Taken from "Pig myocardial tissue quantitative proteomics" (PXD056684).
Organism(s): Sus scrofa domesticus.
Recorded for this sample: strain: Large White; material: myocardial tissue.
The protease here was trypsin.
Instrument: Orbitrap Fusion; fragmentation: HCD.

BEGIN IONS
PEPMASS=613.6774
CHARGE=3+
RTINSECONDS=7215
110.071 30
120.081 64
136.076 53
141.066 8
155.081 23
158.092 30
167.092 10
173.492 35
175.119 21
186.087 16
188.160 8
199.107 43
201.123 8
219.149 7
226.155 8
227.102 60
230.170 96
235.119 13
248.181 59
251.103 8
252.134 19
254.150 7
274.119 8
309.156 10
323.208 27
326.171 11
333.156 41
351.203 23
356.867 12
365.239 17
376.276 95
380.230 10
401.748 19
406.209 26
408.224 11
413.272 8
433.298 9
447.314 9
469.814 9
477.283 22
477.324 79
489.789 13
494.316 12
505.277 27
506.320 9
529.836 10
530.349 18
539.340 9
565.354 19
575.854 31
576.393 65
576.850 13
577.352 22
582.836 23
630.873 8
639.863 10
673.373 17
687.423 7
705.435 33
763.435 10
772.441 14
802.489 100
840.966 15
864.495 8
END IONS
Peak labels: 376.276 = y1 +K[TMT6plex]; 477.324 = y2 +T; 576.393 = y3 +V; 705.435 = y4 +E; 802.489 = y5 +P; 401.748 = y5 2+; 576.850 = y9 2+; 186.087 = b2 +NA; 333.156 = b3 +F; 687.423 = y4-H2O; 158.092 = a2; 252.134 = int. PGP; 254.150 = int. PGV; 309.156 = int. GPPG; 326.171 = int. VPE; 351.203 = int. PPGV; 406.209 = int. PGPPG; 505.277 = int. PGPPGV; 120.081 = imm(F); 230.170 = tag ion
Possible peptides:
- NAFVTPGPPGVPEVTK[TMT6plex], 0.99
PTMs: a TMT 6/10/11-plex tag on K16; Molecular formula: C82[13C]4H136N19[15N]O24; Calculated monoisotopic mass: 1838.0141 Da; Intensity explained: 50%; Bond coverage: 8 of 15